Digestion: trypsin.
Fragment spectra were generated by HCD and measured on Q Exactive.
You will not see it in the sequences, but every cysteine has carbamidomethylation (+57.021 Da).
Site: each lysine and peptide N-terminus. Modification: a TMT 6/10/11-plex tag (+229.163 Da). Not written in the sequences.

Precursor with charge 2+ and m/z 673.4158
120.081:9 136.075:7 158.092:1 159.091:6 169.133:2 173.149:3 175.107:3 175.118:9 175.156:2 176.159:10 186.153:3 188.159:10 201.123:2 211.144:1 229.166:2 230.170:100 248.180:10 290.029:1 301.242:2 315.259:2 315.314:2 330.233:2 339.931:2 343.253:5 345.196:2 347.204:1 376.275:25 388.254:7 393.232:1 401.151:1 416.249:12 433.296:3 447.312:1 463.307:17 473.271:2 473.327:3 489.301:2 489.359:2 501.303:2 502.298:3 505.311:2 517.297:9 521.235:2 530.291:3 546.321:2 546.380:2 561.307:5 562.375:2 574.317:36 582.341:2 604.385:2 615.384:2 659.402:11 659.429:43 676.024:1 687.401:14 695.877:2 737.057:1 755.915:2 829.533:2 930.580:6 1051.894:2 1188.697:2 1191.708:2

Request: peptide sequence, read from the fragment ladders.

The neutral mass calculated from the precursor m/z 673.4158 and charge 2+ is 1344.817 Da.

For the y series, read from the C-terminus and start from water plus a proton (19.018):
y1 376.275: +357.257 = K(+229.16)
y2 463.307: +87.032 = S
y3 562.375: +99.068 = V
y4 659.429: +97.054 = P
y6 829.533: +170.104 = perhaps A + V, or G + L/I (order unknown)
y7 930.580: +101.047 = T
Remainder from the last y ion to MH+: 415.24 = W with the terminal +229.16

b series | from N-terminus | start H+ (1.007):
b1 416.249: +415.242 = W with the terminal +229.16
b2 517.297: +101.048 = T
b3 574.317: +57.020 = G
b4 687.401: +113.084 = L/I

The peptide assignment is WTGIPVSK, for which the calculated mass is 1344.817 Da. The steps do not tell L from I, so the letters chosen there are not shown by the ladders.

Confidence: very high
Peaks accounted for: 230.17 intact tag | 659.43 y4 | 574.32 b3 | 376.28 y1 | 463.31 y2 | 687.40 b4 | 416.25 b1 | 659.40 a4 | 517.30 b2 | 388.25 a1 | 930.58 y7 | 159.09 Imm-W | 829.53 y6 | 489.30 a2 | 546.32 a3 | 562.38 y3 | 211.14 internal-IP